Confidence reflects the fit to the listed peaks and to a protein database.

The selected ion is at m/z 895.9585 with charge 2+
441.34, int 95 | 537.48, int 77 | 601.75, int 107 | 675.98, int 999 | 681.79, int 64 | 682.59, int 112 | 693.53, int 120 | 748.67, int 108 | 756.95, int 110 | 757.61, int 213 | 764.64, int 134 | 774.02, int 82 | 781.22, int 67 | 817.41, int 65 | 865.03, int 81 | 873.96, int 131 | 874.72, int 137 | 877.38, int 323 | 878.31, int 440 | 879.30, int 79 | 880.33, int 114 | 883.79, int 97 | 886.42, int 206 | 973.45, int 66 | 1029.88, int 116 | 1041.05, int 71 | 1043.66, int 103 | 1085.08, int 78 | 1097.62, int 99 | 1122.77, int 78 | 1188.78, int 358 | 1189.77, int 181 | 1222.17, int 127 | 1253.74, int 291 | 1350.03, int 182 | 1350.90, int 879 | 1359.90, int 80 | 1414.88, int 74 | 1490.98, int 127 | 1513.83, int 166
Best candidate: YNYPPIFDVLWTEK(+6.02)
Est. probability: 99%
Mods: a heavy SILAC label on K14
Calculated mass: 1789.9023 Da
Mass error: +0.1 ppm
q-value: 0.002
Protein: Midasin (MDN1, Q12019)
Residues the ladder does not order: Y1-N2, P5-I6, F7-V9, L10-K14
Explained peaks:
441.34: b3
675.98: y11(2+)
682.59: y5
748.67: b6 or y12-18(2+)
757.61: y12(2+)
764.64: y6-17
877.38: b7-18
1043.66: y8
1253.74: y10
1350.90: y11
1513.83: y12

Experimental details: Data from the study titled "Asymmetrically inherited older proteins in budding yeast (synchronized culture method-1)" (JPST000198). The sample material stems from Saccharomyces cerevisiae. The study looks for older proteins that are asymmetrically kept by budding yeast mother cells during division. Cells were synchronized in G1 with alpha-factor mating pheromone, then grown through one cycle while newly made proteins were labelled with a stable isotope amino acid. Mother and daughter cells were then separated and analysed in three datasets, each split into fractions. Sample details: material: daughter cells; treatment: alpha-factor synchronization; time: one cell cycle after G1 release; fraction: fraction 4. Enzyme: trypsin. Acquisition was done on LTQ Orbitrap. Low-resolution MS/MS; allow 0.5 m/z on fragment masses.